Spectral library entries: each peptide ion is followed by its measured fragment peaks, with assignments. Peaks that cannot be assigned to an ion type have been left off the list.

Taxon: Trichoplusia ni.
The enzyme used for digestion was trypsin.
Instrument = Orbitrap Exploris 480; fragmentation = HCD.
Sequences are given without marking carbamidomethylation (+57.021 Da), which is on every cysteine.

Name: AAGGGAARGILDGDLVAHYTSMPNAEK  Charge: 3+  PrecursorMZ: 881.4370
129.102 57 y1-H2O
130.086 46 y1-NH3
143.081 16 b2
147.113 60 y1
184.108 27 int(PN-CO)
209.103 25 int(AH)
212.103 30 int(PN)
258.144 24 y2-H2O
276.155 27 y2
283.140 15 int(PNA)
301.129 15 int(HY)
347.193 25 y3
412.182 13 int(PNAE)
558.287 90 y5
589.268 42 y10++
591.796 69 b14++
624.787 30 y11++
648.338 22 b15++
648.840 25 b15++ isotope
776.362 27 y7
782.424 17 b10
801.920 41 b18++
802.421 57 b18++ isotope
877.408 81 y8
883.458 21 b19++
883.953 31 b19++ isotope
933.974 14 b20++
934.474 23 b20++ isotope
968.489 30 b21-H2O++
977.495 26 b21++
977.994 39 b21++ isotope
1010.537 60 b12
1034.007 28 b22-H2O++
1034.508 56 b22-H2O++ isotope
1040.470 100 y9
1043.008 30 b22++
1043.513 50 b22++ isotope
1177.528 49 y10
1182.585 93 b14
1248.566 46 y11
1249.578 51 y11 isotope
1295.667 47 b15
1366.749 16 a16
1394.735 34 b16
1395.739 34 b16 isotope
1437.778 16 a17
1465.775 94 b17
Confidence in the match: 0.99

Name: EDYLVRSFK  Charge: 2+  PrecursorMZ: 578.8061
120.081 24 immonium F
129.102 68 y1-H2O
130.086 27 y1-NH3
136.076 100 immonium Y
147.113 38 y1
217.082 18 a2
227.066 21 b2-H2O
245.076 46 b2
375.237 7 y6++
381.214 8 y3
390.130 9 b3-H2O
408.140 15 b3
456.768 37 y7++
503.213 7 b4-H2O
514.286 13 y8++
537.314 34 y4
569.798 46 prec-H2O++
618.372 8 y5-H2O
619.356 13 y5-NH3
636.383 82 y5
731.459 6 y6-H2O
732.446 8 y6-NH3
749.467 71 y6
758.382 6 b6-H2O
845.418 7 b7-H2O
863.430 8 b7
894.520 10 y7-H2O
912.529 45 y7
992.487 7 b8-H2O
1027.559 21 y8
Confidence in the match: 0.99

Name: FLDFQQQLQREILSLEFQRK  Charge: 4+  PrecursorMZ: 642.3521
120.081 100 immonium F
173.128 5 int(LS-CO)
201.123 4 int(LS)
233.165 49 a2
261.160 5 b2
376.186 8 b3
454.253 5 y7++
523.261 4 b4
578.340 8 y4
644.331 4 b10-NH3++
707.381 12 y5
709.905 5 y11++
773.939 6 y12++
820.472 9 y6
830.483 11 y13++
894.514 8 y14++
907.503 25 y7
950.021 6 y15-NH3++
958.540 14 y15++
1020.583 18 y8
1022.573 8 y16++
1023.069 11 y16++ isotope
Confidence in the match: 0.99

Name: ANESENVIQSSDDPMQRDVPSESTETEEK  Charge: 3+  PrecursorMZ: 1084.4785
147.112 6 y1
169.061 9 b2-NH3
186.087 34 b2
214.118 8 int(NV)
244.092 12 int(NE)
258.145 9 y2-H2O
276.155 16 y2
298.104 9 b3-NH3
315.130 13 b3
331.126 10 int(NES)
384.152 8 b4-H2O
385.136 8 b4-NH3
405.198 7 y3
430.193 10 int(SENV)
506.246 20 y4
513.194 7 b5-H2O
628.220 13 b6-NH3
645.246 10 b6
727.287 25 b7-NH3
727.358 6 int(PMQRDV)
736.337 7 y6
744.315 30 b7
823.364 14 y7
840.374 9 b8-NH3
857.398 7 b8
931.924 100 y16++
989.435 18 y17++
1046.949 6 y18++
1090.469 20 y19++
1118.483 8 y10-H2O
1133.983 42 y20++
1136.494 56 y10
1189.008 10 y21-H2O++
1189.501 39 y21-NH3++
1198.010 31 y21++
1235.568 11 y11
1254.554 70 y22++
1295.583 6 y23-NH3++
1304.088 15 y23++
1352.600 6 y24-NH3++
1361.113 15 y24++
1361.612 29 y24++ isotope
1469.154 10 y26++
1862.833 20 y16
Confidence in the match: 0.99

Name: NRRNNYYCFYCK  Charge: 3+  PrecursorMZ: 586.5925
120.081 41 immonium F
129.102 47 y1-H2O
130.086 31 y1-NH3
133.043 51 immonium C(cam)
136.076 100 immonium Y
147.113 26 y1
271.152 5 b2
289.133 8 y2-H2O
290.117 10 y2-NH3
307.143 38 y2
409.704 6 b6++
470.209 9 y3
491.236 28 b7++
562.740 8 b8-NH3++
571.252 64 b8++
580.916 6 prec-NH3+++
638.313 11 b5-NH3
644.786 89 b9++
726.317 59 b10++
777.308 12 y5
801.379 7 b6-NH3
806.336 14 b11++
940.368 7 y6
964.436 9 b7-NH3
1124.473 6 b8-NH3
1288.569 5 b9
Confidence in the match: 0.99